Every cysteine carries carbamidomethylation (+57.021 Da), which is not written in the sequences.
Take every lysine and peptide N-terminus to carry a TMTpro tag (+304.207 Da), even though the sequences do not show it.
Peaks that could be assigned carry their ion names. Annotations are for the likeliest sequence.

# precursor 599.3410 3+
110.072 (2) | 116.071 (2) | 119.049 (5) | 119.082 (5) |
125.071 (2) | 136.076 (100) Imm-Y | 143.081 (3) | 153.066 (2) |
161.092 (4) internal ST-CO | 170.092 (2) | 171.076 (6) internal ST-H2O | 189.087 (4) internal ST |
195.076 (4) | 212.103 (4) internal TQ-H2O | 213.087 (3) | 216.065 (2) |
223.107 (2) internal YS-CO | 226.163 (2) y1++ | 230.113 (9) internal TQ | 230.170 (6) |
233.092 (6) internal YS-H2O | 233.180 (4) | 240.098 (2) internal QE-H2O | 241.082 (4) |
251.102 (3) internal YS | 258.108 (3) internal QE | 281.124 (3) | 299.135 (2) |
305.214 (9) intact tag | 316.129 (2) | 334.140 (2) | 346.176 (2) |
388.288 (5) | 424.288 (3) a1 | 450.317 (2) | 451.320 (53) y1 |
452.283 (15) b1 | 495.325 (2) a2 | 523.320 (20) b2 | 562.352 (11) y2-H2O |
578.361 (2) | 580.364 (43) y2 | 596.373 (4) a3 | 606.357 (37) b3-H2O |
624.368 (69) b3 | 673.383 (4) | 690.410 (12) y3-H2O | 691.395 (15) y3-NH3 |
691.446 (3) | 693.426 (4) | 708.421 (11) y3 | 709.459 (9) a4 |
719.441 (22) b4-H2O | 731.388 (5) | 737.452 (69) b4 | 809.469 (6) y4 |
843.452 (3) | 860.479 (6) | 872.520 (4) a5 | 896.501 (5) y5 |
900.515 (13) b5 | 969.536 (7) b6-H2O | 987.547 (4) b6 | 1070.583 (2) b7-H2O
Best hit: FATLYSTQEK, confident, 99%
Modifications: only the fixed ones
Precursor mass error: -0.1 ppm
Intensity explained: 87%
Bond coverage: 9 of 9
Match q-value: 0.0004
Residues the ladder does not order: none

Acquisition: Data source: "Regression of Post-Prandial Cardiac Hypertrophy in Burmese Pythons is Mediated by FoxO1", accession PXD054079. The biological material was derived from Python bivittatus. Experimental condition: material: heart ventricle tissue; mixed: pooled feeding timepoints (TMT multiplex). Cleaved with trypsin. The peptides were measured on Q Exactive HF-X. Fragments with a clear isotope pattern were recalculated as singly charged ions.